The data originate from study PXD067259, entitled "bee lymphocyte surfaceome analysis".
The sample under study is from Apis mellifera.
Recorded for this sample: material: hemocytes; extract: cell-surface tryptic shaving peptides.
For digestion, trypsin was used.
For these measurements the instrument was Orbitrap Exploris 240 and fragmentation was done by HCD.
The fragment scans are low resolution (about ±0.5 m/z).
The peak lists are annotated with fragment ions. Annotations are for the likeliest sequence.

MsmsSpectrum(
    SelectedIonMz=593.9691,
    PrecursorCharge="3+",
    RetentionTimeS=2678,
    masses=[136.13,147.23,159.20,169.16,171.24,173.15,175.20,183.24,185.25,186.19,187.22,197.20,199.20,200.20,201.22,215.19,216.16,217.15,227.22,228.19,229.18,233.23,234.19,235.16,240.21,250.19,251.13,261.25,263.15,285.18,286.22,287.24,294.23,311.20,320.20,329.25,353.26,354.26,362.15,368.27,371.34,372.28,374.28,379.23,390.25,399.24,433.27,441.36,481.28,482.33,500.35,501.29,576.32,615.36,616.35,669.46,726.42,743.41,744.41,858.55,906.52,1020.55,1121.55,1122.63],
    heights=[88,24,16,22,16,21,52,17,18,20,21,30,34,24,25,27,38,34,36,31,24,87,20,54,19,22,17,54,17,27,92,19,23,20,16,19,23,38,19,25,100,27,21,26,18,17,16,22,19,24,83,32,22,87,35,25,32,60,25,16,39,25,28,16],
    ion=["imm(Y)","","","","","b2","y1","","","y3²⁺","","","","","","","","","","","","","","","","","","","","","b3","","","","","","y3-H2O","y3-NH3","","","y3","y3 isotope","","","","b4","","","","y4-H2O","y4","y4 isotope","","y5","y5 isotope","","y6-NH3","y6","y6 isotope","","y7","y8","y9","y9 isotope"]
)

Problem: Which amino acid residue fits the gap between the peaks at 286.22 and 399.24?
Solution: The observed gap, 113.02, agrees with the residue mass of leucine or isoleucine (L/I), 113.08.

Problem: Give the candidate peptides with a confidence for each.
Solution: GDLLFLTNYQDEPVR
Confidence: firm

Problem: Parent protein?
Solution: Signal peptidase complex catalytic subunit SEC11 (409397, A0A7M7R3M1), residues 63 to 77.